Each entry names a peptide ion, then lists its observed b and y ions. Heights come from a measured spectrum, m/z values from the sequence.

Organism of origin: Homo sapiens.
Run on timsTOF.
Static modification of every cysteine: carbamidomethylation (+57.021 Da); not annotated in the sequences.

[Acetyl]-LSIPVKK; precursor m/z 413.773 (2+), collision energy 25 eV
243.134(24) (b2)
275.208(97) (y2)
356.218(32) (b3)
374.276(63) (y3)
453.271(28) (b4)
471.329(100) (y4)
584.413(61) (y5)
680.434(30) (b6)

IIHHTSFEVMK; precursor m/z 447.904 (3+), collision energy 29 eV
278.153(51) (y2)
364.234(36) (b3)
483.246(100) (b8(2+))
489.739(62) (y8(2+))
501.293(68) (b4)
653.333(72) (y5)
689.373(41) (b6)
740.365(28) (y6)
841.412(43) (y7)
965.484(32) (b8)
978.471(72) (y8)

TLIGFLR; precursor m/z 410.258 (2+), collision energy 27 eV
215.139(19) (b2)
288.203(7) (y2)
435.271(21) (y3)
492.293(70) (y4)
605.377(100) (y5)
718.461(11) (y6)

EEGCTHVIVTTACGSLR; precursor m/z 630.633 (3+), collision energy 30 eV
332.166(50) (y6(2+))
375.235(19) (y3)
432.257(30) (y4)
433.213(54) (y8(2+))
463.705(43) (b8(2+))
592.287(100) (y5)
614.287(60) (b11(2+))
663.324(73) (y6)
714.251(41) (b6)
758.332(18) (b14(2+))
764.372(52) (y7)
813.320(44) (b7)
816.403(85) (y15(2+))
865.420(41) (y8)
880.925(43) (y16(2+))
926.404(52) (b8)
964.488(20) (y9)
1025.472(28) (b9)
1077.572(41) (y10)
1126.520(29) (b10)

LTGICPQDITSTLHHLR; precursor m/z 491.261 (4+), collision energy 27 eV
338.206(90) (y5(2+))
388.730(40) (y6(2+))
425.262(44) (y3)
432.246(95) (y7(2+))
482.770(100) (y8(2+))
562.321(40) (y4)
596.825(53) (y10(2+))
675.405(40) (y5)
776.453(41) (y6)
789.396(67) (y13(2+))
863.485(22) (y7)
964.532(24) (y8)
1077.616(31) (y9)

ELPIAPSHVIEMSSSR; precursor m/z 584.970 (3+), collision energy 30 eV
340.187(18) (b3)
472.764(24) (b9(2+))
524.308(13) (b5)
566.774(26) (y10(2+))
567.255(34) (y5)
615.301(16) (y11(2+))
650.819(25) (y12(2+))
659.347(20) (b12(2+))
696.298(9) (y6)
707.361(10) (y13(2+))
708.393(16) (b7)
755.888(100) (y14(2+))
809.382(22) (y7)
908.451(6) (y8)
1045.510(8) (y9)

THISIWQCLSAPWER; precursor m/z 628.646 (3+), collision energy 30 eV
294.150(63) (y4(2+))
329.669(73) (y5(2+))
352.198(44) (b3)
429.727(78) (y7(2+))
433.730(29) (b7(2+))
439.230(37) (b4)
490.241(46) (y3)
513.745(64) (b8(2+))
552.314(32) (b5)
570.287(73) (b9(2+))
587.294(83) (y4)
613.803(21) (b10(2+))
658.331(77) (y5)
666.811(43) (y10(2+))
738.393(100) (b6)
745.363(84) (y6)
823.411(45) (y13(2+))
855.409(39) (b14(2+))
858.447(34) (y7)
866.452(21) (b7)
1018.477(68) (y8)
1026.483(25) (b8)
1139.567(24) (b9)
1297.636(50) (b11)

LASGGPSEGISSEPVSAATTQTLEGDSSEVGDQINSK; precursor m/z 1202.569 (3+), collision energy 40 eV
234.145(91) (y2)
348.188(82) (y3)
386.203(64) (b5)
461.272(46) (y4)
570.288(53) (b7)
589.330(43) (y5)
668.305(85) (y13(2+))
699.331(35) (b8)
704.357(100) (y6)
732.826(21) (y14(2+))
756.352(43) (b9)
761.379(96) (y7)
789.368(52) (y15(2+))
860.447(70) (y8)
869.436(83) (b10)
903.921(38) (y17(2+))
954.445(43) (y18(2+))
956.468(42) (b11)
989.490(31) (y9)
1004.969(83) (y19(2+))
1040.487(70) (y20(2+))
1043.500(37) (b12)
1076.006(85) (y21(2+))
1076.522(44) (y10)
1119.522(49) (y22(2+))
1163.554(26) (y11)
1172.543(69) (b13)
1217.583(62) (y24(2+))
1278.581(32) (y12)
1282.104(56) (y25(2+))
1325.620(60) (y26(2+))
1335.602(71) (y13)
1368.664(43) (b15)
1369.136(66) (y27(2+))
1454.189(59) (y29(2+))
1464.645(26) (y14)
1518.710(41) (y30(2+))
1526.733(24) (b17)
1577.729(22) (y15)
1597.770(33) (b18)

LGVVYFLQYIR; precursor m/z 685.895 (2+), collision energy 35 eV
270.181(28) (b3)
288.203(46) (y2)
369.250(16) (b4)
451.266(37) (y3)
532.313(15) (b5)
579.325(16) (y4)
679.381(41) (b6)
692.409(46) (y5)
792.465(21) (b7)
839.477(100) (y6)
1002.541(55) (y7)
1101.609(41) (y8)
1200.678(25) (y9)
1257.699(16) (y10)

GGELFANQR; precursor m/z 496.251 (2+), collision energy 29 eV
244.093(42) (b3)
303.178(25) (y2)
357.177(28) (b4)
417.220(46) (y3)
488.258(100) (y4)
504.245(31) (b5)
575.282(41) (b6)
635.326(68) (y5)
748.410(54) (y6)
877.453(16) (y7)

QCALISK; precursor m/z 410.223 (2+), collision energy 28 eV
234.145(50) (y2)
289.096(60) (b2)
347.229(82) (y3)
460.313(100) (y4)
473.218(55) (b4)
531.350(42) (y5)
691.381(63) (y6)

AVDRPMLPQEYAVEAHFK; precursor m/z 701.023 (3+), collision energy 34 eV
294.181(32) (y2)
335.671(79) (b6(2+))
392.213(91) (b7(2+))
401.216(73) (y7(2+))
431.240(31) (y3)
440.739(49) (b8(2+))
442.241(49) (b4)
482.748(88) (y8(2+))
502.277(38) (y4)
504.768(52) (b9(2+))
547.269(37) (y9(2+))
569.290(54) (b10(2+))
611.299(51) (y10(2+))
631.320(81) (y5)
650.821(95) (b11(2+))
659.825(100) (y11(2+))
670.334(40) (b6)
686.340(75) (b12(2+))
730.388(17) (y6)
735.874(39) (b13(2+))
783.418(94) (b7)
801.425(80) (y7)
830.414(78) (y14(2+))
880.471(65) (b8)
904.443(66) (b16(2+))
964.489(55) (y8)
965.978(21) (y16(2+))
1008.530(35) (b9)
1093.531(60) (y9)
1137.572(42) (b10)
1221.590(42) (y10)
1300.635(31) (b11)
1318.643(25) (y11)

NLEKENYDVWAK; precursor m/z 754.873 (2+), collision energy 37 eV
218.150(55) (y2)
228.134(46) (b2)
357.177(41) (b3)
404.229(98) (y3)
503.298(74) (y4)
728.357(55) (b6)
781.388(45) (y6)
891.421(100) (b7)
895.431(36) (y7)
1006.448(39) (b8)
1024.473(34) (y8)
1105.516(51) (b9)
1152.568(32) (y9)
1281.611(35) (y10)
1291.595(38) (b10)

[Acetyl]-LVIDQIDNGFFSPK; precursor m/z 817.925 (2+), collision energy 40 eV
255.170(100) (b2)
331.198(31) (y3)
368.254(25) (b3)
478.266(13) (y4)
483.281(20) (b4)
611.340(23) (b5)
682.356(49) (y6)
724.424(38) (b6)
796.399(65) (y7)
911.426(29) (y8)
1010.515(38) (b9)
1024.510(15) (y9)
1152.568(13) (y10)
1157.584(28) (b10)
1267.595(12) (y11)
1380.679(31) (y12)
1479.748(21) (y13)